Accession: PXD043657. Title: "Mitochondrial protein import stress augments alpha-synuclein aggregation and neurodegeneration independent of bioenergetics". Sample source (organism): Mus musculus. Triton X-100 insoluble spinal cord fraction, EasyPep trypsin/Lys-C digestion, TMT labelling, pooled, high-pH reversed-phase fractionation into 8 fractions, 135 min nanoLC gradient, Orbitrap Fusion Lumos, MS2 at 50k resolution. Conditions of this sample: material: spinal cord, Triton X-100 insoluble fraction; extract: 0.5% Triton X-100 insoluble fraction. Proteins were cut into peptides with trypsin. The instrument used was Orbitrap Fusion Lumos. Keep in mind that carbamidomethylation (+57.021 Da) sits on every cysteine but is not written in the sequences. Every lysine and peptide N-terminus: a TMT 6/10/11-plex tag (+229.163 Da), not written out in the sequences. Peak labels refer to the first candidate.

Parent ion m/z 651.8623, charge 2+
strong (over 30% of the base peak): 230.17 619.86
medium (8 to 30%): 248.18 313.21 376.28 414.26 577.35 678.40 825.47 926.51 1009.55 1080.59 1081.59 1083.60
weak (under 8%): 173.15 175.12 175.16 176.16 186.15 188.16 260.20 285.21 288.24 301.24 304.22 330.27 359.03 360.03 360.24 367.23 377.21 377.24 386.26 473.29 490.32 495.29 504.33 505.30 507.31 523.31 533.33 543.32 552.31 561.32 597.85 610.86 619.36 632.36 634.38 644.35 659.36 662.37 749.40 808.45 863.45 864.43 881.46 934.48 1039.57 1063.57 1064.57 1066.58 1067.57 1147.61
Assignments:
* 230.17 = intact tag
* 376.28 = y1
* 377.21 = b1
* 414.26 = b2-64
* 473.29 = y2-17
* 490.32 = y2
* 561.32 = b3-64
* 577.35 = y3
* 619.86 = precursor-64^2
* 662.37 = b4-64
* 678.40 = y4
* 749.40 = b5-64
* 808.45 = y5-17
* 825.47 = y5
* 863.45 = b6-64
* 926.51 = y6
Call: M(ox)TFTSNK 99%
Elemental formula: C51[13C]8H97N11[15N]2O17S; Monoisotopic mass: 1301.7055 Da; Precursor error: +3.5 ppm; Intensity explained: 55%; Protein: Cytosolic acyl coenzyme A thioester hydrolase (Acot7, Q91V12); Species: Mus musculus; Measured neutral mass: 1301.710 Da